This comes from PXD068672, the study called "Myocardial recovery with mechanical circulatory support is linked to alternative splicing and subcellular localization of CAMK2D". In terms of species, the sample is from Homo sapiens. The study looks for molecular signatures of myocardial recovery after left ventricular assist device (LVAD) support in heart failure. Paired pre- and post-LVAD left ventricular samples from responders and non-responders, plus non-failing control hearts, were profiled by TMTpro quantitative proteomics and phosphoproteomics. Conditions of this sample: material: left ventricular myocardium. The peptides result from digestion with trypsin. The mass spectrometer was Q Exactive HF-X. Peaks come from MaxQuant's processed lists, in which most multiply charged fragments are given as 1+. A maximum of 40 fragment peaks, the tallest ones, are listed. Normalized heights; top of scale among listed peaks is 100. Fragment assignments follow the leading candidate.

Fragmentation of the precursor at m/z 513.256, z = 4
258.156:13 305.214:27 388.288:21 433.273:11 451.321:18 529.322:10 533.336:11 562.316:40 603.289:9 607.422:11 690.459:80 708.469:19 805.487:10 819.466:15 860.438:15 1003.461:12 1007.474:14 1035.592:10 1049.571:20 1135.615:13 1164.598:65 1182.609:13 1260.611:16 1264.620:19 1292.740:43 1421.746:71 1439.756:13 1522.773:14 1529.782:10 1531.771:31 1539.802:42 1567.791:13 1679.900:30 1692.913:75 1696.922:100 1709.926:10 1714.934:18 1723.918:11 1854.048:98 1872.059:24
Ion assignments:
451.321  y1+ +K(tmtpro)
607.422  y2+ +R
433.273  b2+ +(tmtpro)-AG
562.316  b3+ +E
819.466  b5+ +TR
690.459  y3-H3PO4+
805.487  y4-H3PO4+
1049.571  b7-H3PO4+
1164.598  b8-H3PO4+
305.214  whole tag
Shortlist:
  (tmtpro)-AGETRFT(ph)DT(ph)RK(tmtpro) 95%
  (tmtpro)-AGET(ph)RFTDT(ph)RK(tmtpro) 5%
Same sequence; the site is what is uncertain.
Modified residues: a TMTpro tag on the N-terminus, phosphorylation on T7, phosphorylation on T9 and a TMTpro tag on K11; Share of listed intensity explained: 27%; Bonds covered: 5 of 10; Protein: Elongation factor 2 (EEF2, P13639); Protein positions: 51-61; Measured neutral mass: 2048.995 Da; Order not shown by the fragments: A1-G2, T4-R5, F6-T9